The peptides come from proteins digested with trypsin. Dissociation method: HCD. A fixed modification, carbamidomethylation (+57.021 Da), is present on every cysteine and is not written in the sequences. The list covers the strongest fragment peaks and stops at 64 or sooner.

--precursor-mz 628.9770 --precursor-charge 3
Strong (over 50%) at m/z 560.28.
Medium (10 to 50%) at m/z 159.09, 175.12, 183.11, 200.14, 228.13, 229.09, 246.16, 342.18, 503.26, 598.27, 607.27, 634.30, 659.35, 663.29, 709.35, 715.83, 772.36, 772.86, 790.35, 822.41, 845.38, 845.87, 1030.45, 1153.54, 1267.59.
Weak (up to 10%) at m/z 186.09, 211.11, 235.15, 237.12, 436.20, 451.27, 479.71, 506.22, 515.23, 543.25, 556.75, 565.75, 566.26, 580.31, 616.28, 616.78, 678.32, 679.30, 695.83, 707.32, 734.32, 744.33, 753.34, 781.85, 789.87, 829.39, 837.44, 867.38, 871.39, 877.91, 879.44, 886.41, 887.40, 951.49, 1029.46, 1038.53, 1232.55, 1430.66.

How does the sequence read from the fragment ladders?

A neutral mass of 1883.909 Da follows from the precursor at m/z 628.9770 with charge 3+.

We read the y series from the C-terminus, starting from water plus a proton (19.018):
y1 175.12: +156.10 = R
y3 451.27: +276.15 = a gap that fits L/I + Y (order open)
y4 580.31: +129.04 = E
y5 709.35: +129.04 = E
y6 837.44: +128.09 = K
y7 951.49: +114.05 = N
y8 1038.53: +87.04 = S
y9 1153.54: +115.01 = D
y10 1267.59: +114.05 = N
y11 1430.66: +163.07 = Y
Gap between the last y ion and the whole peptide (MH+): 454.26 = a stretch of undetermined residues

Here is the b series, read from the N-terminus and starting from a proton (1.007):
b2 228.13: +227.12 = a gap that fits A + R, or L/I + N, or Q + V (order open)
b3 342.18: +114.05 = N

The complement of y 1430.66 lies 113.08 from b 342.18: L/I

Reading, N- to C-terminus: (227.12 Da)NLYNDSNKEE(276.15 Da)R (unresolved stretches are given as masses). Mass does not tell L from I, so L stands for either.

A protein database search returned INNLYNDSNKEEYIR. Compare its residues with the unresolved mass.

The gap of 227.12 is IN, calculated 227.127.
The gap of 276.15 is YI, calculated 276.147.
Total: 1883.901 Da calculated, 1883.909 Da from the precursor.

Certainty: 99%
Marked peaks:
ion	m/z
y1	175.12
y3	451.27
y4	580.31
y5	709.35
y6	837.44
y7	951.49
y8	1038.53
y9	1153.54
y10	1267.59
y10(2+)	634.30
y11	1430.66
y11(2+)	715.83
y12(2+)	772.36
y13(2+)	829.39
y14(2+)	886.41
b2	228.13
b3	342.18
y11-NH3(2+)	707.32
y14-NH3(2+)	877.91
b2-NH3	211.11
b9-H2O	1030.45
b13-H2O(2+)	790.35
a2	200.14
int LYND	506.22
y12(2+) isotope	772.86